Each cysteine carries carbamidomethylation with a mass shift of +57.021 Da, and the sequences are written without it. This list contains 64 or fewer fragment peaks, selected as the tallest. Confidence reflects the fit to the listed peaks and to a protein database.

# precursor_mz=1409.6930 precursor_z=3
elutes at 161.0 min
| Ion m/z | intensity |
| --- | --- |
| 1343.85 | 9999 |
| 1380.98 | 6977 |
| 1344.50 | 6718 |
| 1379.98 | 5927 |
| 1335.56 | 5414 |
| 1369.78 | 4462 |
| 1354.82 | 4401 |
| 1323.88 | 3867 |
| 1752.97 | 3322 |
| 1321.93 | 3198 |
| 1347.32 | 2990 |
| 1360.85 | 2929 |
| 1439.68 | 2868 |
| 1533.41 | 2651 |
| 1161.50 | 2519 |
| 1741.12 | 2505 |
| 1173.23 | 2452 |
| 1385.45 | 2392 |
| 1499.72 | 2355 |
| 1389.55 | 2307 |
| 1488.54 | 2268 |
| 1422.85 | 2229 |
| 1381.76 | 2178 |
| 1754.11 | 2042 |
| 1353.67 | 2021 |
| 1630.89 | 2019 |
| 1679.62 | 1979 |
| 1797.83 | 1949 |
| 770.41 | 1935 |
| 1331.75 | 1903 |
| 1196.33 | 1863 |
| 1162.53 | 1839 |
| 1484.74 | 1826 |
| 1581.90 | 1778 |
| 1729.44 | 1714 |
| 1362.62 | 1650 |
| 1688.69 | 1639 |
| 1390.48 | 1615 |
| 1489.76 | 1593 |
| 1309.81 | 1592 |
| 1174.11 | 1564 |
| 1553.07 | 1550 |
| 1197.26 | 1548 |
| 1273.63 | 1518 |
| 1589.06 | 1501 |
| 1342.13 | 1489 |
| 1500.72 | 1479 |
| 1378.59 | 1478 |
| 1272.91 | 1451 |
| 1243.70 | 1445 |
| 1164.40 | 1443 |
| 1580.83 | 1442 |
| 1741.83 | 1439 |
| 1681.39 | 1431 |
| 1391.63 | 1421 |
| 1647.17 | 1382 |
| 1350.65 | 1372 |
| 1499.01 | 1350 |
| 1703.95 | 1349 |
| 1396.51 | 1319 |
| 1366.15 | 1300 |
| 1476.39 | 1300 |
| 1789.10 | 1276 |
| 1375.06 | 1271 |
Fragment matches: y6 = 770.41 | y9 = 1161.50 | y9 isotope = 1162.53 | y22(2+) = 1273.63 | y23(2+) = 1323.88 | b12-H2O = 1378.59 | y24(2+) = 1380.98 | b12 = 1396.51 | y26(2+) = 1484.74 | y12 = 1488.54 | b14 = 1580.83 | b31(2+) = 1729.44 | b16 = 1752.97 | b16 isotope = 1754.11 | y32(2+) = 1797.83
Top candidate: LGEFWLGNDNIHALTAQ(+0.98)GTSELRVDLVDFEDNYQFAK
Probability: 20%
Lower-ranked matches: LGEFWLGNDNIHALTAQGTSELRVDLVDFEDNYQFAK isolated at M+1, probability 20%; LGEFWLGNDNIHALTAQGTSELRVDLVDFEDN(+0.98)YQFAK, probability 10%; LGEFWLGNDNIHALTAQGTSELRVDLVDFEDNYQ(+0.98)FAK, probability 5%
Observed mass: 4226.057 Da

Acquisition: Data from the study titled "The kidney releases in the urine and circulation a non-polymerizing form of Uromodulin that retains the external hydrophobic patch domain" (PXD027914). The sample was prepared from Homo sapiens. Conditions of this sample: method: Orbitrap Fusion Lumos, trypsin digest, CID. The sample was digested using trypsin. Note that fragmentation was by CID. Fragment m/z values are accurate only to about 0.5.